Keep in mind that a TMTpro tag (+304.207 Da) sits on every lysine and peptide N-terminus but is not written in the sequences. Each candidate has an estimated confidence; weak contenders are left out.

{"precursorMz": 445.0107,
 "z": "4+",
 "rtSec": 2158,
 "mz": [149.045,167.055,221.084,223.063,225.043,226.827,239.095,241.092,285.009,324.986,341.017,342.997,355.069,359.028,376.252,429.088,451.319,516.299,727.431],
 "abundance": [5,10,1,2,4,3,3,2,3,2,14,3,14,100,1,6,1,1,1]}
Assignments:
* 226.827 = y3^3 +AKR
* 516.299 = y6^2 +SHE
* 376.252 = b1 +A
Rank 1: AQELSHEAKR
Match probability: 0.90
Modifications: only the fixed ones
Elemental formula: C64[13C]14H131N19[15N]4O23
Calculated monoisotopic mass: 1776.0139 Da
Error: -0.1 ppm
Share of listed intensity explained: 3%
Bonds covered: 3 of 9
Protein: Signal recognition particle receptor FtsY (ftsY, Q6MNR5)
Precursor neutral mass: 1776.014 Da
Residues whose order the peaks leave open: Q2-L4, S5-E7, A8-R10

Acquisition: The sample derives from Bdellovibrio bacteriovorus HD100. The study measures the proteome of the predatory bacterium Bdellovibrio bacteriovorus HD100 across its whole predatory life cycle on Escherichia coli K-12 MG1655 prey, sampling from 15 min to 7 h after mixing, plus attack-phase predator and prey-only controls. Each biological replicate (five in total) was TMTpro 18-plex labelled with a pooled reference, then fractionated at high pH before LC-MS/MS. Experimental condition: strain: HD100 and K-12 MG1655; material: cell pellet; genotype: wild type; medium: Ca/HEPES buffer. The proteins underwent trypsin digestion. Acquired on Orbitrap Fusion Lumos.